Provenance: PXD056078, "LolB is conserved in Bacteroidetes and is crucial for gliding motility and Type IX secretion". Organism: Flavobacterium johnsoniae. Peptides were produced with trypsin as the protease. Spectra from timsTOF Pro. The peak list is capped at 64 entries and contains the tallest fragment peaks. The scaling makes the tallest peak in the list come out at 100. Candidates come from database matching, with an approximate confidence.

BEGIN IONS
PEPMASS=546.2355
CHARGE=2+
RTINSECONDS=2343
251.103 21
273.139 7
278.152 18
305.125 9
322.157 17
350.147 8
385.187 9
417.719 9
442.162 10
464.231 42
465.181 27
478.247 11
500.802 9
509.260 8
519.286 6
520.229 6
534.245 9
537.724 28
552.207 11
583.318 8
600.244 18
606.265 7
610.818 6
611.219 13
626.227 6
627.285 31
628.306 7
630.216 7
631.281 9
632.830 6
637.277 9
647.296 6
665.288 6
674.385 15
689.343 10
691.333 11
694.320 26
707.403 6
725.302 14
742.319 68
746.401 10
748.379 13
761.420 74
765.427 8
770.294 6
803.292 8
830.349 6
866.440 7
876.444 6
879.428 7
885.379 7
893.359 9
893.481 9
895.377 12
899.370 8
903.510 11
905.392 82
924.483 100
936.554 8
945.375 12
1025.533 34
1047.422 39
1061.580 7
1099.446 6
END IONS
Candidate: WYDYWMK - 99%
Mods: none | Molecular formula: C55H66N10O12S | Backbone bonds with an ion: 6 of 6 | Stretches of unproven order: none
Interpreted peaks: 278.152: y2+; 322.157: a2+; 350.147: b2+; 442.162: internal-YDY; 464.231: y3+; 465.181: b3+; 537.724: precursor-NH3++; 627.285: y4+; 725.302: y5-NH3+; 742.319: y5+; 905.392: y6+; 945.375: b6+